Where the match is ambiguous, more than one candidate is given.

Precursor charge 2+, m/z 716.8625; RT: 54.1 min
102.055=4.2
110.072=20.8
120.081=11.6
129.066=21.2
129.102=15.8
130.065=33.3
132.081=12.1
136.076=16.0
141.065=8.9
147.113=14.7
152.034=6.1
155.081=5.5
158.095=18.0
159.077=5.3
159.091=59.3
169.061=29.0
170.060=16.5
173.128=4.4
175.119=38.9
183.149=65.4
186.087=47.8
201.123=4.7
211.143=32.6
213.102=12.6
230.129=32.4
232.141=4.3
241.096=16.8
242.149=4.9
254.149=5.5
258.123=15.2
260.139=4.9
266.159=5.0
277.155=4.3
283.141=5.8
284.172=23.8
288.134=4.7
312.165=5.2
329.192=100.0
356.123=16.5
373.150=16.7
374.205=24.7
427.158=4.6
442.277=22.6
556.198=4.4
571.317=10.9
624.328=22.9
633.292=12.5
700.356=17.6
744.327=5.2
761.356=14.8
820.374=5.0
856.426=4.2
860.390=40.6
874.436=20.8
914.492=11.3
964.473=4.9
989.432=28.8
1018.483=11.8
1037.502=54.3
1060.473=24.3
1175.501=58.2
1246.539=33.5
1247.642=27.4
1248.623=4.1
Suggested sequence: GQPIYIQFSN[+0.9840]HK (highly likely, 95%)
PTMs: deamidation on N10; Elemental formula: C66H97N17O19; Monoisotopic mass: 1431.7147 Da; Mass error: -2.9 ppm; Explained intensity: 30%; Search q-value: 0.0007; From protein: Polypyrimidine tract-binding protein 1 (PTBP1, P26599); Protein positions: 123-134; Taxon: Homo sapiens; Measured neutral mass: 1431.710 Da
Assignments: 1037.502 (y8); 186.087 (b2); 169.061 (b2-17); 1247.642 (y10); 374.205 (internal PIY); 284.172 (y2); 624.328 (y10^2+); 110.072 (imm H); 874.436 (y7); 136.076 (imm Y); 129.102 (y1-18); 761.356 (y6); 147.113 (y1); 633.292 (y5); 120.081 (imm F); 283.141 (b3); 744.327 (y6-17); 266.159 (y2-18); 856.426 (y7-18)

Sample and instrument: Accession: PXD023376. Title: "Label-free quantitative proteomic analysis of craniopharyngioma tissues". The material is from Homo sapiens. Label-free proteomic comparison of the two craniopharyngioma subtypes, adamantinomatous (ACP) and papillary (PCP), using frozen tumor tissue. Six ACP and six PCP tumors were each analysed by single-run LC-MS/MS to find subtype-associated protein changes. The sample: material: tumor tissue; clinical group: adamantinomatous craniopharyngioma. Cleaved with trypsin. MS instrument: Q Exactive Plus | fragmentation: HCD.